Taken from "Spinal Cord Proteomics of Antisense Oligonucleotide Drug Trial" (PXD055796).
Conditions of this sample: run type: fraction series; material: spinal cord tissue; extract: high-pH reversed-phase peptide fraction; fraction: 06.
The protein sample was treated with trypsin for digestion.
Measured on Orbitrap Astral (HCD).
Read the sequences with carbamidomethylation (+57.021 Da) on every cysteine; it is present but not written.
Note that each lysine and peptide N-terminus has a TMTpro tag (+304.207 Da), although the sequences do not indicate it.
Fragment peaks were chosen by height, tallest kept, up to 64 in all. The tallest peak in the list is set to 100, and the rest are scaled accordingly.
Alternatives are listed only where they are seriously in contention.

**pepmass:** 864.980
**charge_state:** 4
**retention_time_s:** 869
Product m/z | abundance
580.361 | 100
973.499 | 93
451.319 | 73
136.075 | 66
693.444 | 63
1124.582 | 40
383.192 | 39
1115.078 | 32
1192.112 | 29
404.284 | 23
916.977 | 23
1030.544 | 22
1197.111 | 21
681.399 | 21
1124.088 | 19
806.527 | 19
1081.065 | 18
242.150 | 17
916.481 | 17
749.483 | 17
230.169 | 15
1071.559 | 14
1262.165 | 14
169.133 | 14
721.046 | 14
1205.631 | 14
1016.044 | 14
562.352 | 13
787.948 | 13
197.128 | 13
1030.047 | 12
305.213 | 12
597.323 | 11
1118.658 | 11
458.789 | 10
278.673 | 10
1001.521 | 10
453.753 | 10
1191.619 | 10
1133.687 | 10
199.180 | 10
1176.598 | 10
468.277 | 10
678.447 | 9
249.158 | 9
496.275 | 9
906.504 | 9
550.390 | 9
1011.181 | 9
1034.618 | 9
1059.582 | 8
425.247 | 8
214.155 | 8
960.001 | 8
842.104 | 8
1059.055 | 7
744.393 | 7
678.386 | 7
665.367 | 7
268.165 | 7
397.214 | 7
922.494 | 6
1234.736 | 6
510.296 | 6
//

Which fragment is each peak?
451.319 y1+ +K; 580.361 y2+ +E; 693.444 y3+ +I; 806.527 y4+ +L; 404.284 b1+ +V; 665.367 b3+ +CT; 906.504 b5+ +QL; 1118.658 b7+ +LV; 681.399 b9++ +SR; 916.481 b13++; 973.499 b14++ +N; 1030.047 b15++ +I; 1124.088 b17++ +TS; 1205.631 b18++ +Y; 1262.165 b19++ +L; 562.352 y2-H2O+; 458.789 y5-H2O++; 1071.559 b16-H2O++; 1115.078 b17-H2O++; 1197.111 b18-NH3++; 214.155 QL-CO internal; 242.150 QL internal; 136.075 imm Y; 305.213 whole tag; 916.977 b13++ iso1; 1030.544 b15++ iso1; 1124.582 b17++ iso1

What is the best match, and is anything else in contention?
1. VCTQLLVSRPDEENITSYLQLIEK, high

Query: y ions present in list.
y1, y2, y3 and y4.

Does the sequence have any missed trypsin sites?
No.

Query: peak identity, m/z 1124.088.
m/z 1124.088 is due to b17++, that is, the first 17 residues (VCTQLLVSRPDEENITS), charge 2+.

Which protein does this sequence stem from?
Protein Smaug homolog 2 (SAMD4B, Q5PRF9), residues 482 to 505.